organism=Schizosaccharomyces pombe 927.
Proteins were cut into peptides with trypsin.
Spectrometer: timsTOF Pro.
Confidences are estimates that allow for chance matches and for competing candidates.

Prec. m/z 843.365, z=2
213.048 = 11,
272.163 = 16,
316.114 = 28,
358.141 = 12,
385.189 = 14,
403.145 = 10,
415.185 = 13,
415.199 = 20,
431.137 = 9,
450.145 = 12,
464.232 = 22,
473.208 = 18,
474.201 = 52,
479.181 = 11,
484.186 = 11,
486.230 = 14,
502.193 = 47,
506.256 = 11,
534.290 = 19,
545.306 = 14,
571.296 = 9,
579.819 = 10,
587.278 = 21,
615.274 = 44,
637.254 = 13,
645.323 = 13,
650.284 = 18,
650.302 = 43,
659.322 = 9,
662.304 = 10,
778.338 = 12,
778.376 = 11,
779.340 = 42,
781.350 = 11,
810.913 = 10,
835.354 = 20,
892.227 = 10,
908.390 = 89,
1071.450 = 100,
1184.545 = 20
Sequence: AEDWLYEEGEDTTK (0.99)
Mods: none | Calculated mass: 1684.7104 Da | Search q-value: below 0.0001 | Taxon: Schizosaccharomyces pombe
Peak annotations: 316.114 = b3+, 403.145 = int GEDT, 415.199 = int DWL, 464.232 = y4+, 474.201 = a4+, 484.186 = b4-H2O+, 502.193 = b4+, 587.278 = a5+, 615.274 = b5+, 650.302 = y6+, 778.338 = b6+, 779.340 = y7+, 908.390 = y8+, 1071.450 = y9+, 1184.545 = y10+